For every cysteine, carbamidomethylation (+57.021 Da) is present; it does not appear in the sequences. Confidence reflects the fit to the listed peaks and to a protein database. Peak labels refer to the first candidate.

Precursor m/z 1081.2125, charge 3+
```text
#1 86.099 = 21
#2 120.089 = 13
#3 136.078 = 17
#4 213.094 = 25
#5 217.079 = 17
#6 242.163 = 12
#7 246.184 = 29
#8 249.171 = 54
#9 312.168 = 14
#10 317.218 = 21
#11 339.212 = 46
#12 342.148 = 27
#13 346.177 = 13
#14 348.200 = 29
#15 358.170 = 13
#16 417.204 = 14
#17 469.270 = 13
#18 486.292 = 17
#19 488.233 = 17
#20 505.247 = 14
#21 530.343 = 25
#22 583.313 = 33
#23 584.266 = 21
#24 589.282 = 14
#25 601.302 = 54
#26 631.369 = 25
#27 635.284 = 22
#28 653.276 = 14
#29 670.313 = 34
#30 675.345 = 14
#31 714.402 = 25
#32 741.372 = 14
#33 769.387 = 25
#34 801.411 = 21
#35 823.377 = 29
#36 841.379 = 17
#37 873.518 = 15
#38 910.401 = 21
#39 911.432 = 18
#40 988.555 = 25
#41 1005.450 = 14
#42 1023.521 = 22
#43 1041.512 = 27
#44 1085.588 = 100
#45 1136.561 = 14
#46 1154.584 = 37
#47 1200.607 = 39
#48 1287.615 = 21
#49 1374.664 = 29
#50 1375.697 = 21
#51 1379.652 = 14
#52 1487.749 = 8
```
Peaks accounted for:
* 246.184 = y2
* 317.218 = y3
* 631.369 = y6
* 873.518 = y8
* 1085.588 = y10
* 1200.607 = y11
* 1374.664 = y13
* 1487.749 = y14
* 841.379 = b8
* 1154.584 = b11
* 823.377 = b8-18
* 910.401 = b9-18
* 1136.561 = b11-18
* 601.302 = int PQLFD
* 86.099 = imm L/I
* 136.078 = imm Y
Plausible peptides:
  YIAYSDGASILPQLFDLSSDPDELTNVAVK - strong
Mods: none; Elemental formula: C146H225N33O50; Calculated mass: 3240.6078 Da; Precursor error: +2.4 ppm; Share of listed intensity explained: 39%; Backbone bonds with an ion: 10 of 29; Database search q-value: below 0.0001; Organism: Homo sapiens; Observed mass: 3240.616 Da; Residues the ladder does not order: Y1-A8, S9-L11, P12-D16, P21-D22, E23-L24, T25-V27, V29-K30

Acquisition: organism=Homo sapiens. Sample details: strain: 585A1 induced pluripotent stem cell line; material: cells. Proteolytic enzyme: trypsin. The instrument was TripleTOF 5600.